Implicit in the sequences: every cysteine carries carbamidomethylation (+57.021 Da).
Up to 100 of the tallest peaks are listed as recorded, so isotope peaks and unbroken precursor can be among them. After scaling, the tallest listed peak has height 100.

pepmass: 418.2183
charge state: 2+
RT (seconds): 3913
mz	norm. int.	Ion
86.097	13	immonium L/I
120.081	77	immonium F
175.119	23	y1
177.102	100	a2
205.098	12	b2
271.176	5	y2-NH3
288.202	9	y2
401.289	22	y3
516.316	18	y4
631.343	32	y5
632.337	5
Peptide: GFDDIIR - very strong
Mods: none
Elemental formula: C37H58N10O12
Precursor mass error: -1.8 ppm
Intensity explained: 98%
Bonds covered: 5 of 6
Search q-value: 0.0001
Stretches of unproven order: G1-F2

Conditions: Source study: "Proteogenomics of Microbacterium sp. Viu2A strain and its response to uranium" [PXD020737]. Sample from Microbacterium sp. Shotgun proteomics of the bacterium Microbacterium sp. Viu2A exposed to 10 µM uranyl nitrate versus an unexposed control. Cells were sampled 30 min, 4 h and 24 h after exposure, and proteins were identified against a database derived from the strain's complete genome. The proteins underwent trypsin digestion. Tandem mass spectra were obtained on Q Exactive HF.